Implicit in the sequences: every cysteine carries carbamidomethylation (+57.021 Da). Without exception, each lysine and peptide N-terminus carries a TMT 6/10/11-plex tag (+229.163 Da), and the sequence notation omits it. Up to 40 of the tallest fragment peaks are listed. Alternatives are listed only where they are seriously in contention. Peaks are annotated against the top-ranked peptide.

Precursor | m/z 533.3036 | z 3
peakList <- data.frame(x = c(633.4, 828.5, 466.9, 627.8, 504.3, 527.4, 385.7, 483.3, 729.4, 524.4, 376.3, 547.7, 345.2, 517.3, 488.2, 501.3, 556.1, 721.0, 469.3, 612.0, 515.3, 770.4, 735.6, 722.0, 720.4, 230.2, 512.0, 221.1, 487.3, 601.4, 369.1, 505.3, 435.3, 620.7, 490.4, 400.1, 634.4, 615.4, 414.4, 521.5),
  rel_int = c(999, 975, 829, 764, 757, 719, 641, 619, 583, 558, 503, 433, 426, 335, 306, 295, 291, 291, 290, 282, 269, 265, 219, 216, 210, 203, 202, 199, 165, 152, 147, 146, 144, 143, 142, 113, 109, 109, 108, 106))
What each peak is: 376.3 is y1 +K | 504.3 is y2 +Q | 633.4 is y3 +E | 770.4 is y4 +H | 385.7 is y4²⁺ | 435.3 is y5²⁺ +V | 556.1 is y7²⁺ +LQ | 620.7 is y8²⁺ +E | 488.2 is b2 +EE | 601.4 is b3 +L | 729.4 is b4 +Q | 828.5 is b5 +V | 483.3 is b6²⁺ +H | 547.7 is b7²⁺ +E | 612.0 is b8²⁺ +Q | 487.3 is y2-NH3 | 615.4 is y3-H2O | 490.4 is y6-H2O²⁺ | 527.4 is p-H2O³⁺ | 505.3 is y2 iso1 | 634.4 is y3 iso1
Suggested sequence: EELQVHEQK [very high]
PTMs: only the fixed ones
Formula: C64[13C]8H118N16[15N]2O22
Calculated mass: 1596.8877 Da
Protein match: Nesprin-2 (SYNE2, Q8WXH0)
Location: 1684-1692

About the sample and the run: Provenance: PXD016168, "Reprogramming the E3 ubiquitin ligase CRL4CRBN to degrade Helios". Sampled organism(s): Homo sapiens. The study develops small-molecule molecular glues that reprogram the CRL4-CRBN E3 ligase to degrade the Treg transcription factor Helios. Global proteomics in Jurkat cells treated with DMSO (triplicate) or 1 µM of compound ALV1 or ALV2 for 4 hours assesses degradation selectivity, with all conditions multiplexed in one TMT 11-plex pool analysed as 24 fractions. Recorded for this sample: run type: fraction series; strain: Jurkat; material: cells; health: T-cell acute lymphoblastic leukemia cell line; time: 4 hours; tmt channels: vehicle (DMSO) x3, ALV1 1 µM, ALV2 1 µM; fraction: 6. Proteins were subjected to digestion with trypsin. The instrument in this experiment was Orbitrap Fusion Lumos; ions were fragmented by CID. Expect fragment mass errors of up to 0.5 m/z.